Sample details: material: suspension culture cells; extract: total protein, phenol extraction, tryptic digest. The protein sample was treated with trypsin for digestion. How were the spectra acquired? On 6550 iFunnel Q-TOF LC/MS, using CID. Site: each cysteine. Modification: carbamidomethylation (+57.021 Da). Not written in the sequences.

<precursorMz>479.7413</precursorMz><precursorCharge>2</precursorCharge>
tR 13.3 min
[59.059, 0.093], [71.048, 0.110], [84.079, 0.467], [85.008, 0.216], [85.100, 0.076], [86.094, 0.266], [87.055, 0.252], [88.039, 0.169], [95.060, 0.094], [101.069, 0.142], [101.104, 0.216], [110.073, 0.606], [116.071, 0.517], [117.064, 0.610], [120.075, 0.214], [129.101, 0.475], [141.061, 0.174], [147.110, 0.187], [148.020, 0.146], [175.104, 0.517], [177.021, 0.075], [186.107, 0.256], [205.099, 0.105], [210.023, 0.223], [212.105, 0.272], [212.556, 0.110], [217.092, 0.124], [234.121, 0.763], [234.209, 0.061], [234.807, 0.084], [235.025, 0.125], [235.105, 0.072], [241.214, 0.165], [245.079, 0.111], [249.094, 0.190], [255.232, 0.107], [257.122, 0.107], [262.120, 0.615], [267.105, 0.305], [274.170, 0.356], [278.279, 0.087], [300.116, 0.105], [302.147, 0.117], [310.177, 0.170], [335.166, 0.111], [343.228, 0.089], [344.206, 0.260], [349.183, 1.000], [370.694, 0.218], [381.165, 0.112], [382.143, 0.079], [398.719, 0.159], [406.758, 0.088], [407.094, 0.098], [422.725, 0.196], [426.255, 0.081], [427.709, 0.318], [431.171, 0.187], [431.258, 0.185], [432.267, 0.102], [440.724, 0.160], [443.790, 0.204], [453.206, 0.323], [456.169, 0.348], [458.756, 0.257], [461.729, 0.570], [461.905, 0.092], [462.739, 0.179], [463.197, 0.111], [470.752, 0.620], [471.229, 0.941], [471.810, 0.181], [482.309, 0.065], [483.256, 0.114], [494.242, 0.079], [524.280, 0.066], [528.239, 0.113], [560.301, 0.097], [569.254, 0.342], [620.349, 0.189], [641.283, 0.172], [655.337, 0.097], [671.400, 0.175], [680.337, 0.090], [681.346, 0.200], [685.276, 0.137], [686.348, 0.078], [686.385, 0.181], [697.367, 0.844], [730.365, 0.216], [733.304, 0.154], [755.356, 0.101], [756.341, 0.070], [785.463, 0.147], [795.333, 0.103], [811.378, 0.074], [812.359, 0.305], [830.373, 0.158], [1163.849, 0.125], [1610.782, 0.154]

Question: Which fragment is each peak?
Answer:
* 147.110 = y1
* 431.258 = y4
* 560.301 = y5
* 697.367 = y6
* 349.183 = y6(2+)
* 422.725 = y7(2+)
* 262.120 = b2
* 755.356 = b6
* 812.359 = b7
* 129.101 = y1-18
* 680.337 = y6-17
* 381.165 = b3-18
* 795.333 = b7-17
* 87.055 = a1
* 234.121 = a2
* 471.229 = prec-17(2+)
* 84.079 = imm. K-17
* 86.094 = imm. L/I
* 110.073 = imm. H

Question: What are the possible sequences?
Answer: NFHELNGK
How sure: 95%
Alternatives: none

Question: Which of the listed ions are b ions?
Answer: b2, b6 and b7.

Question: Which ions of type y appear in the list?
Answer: y1, y4, y5, y6 and y7.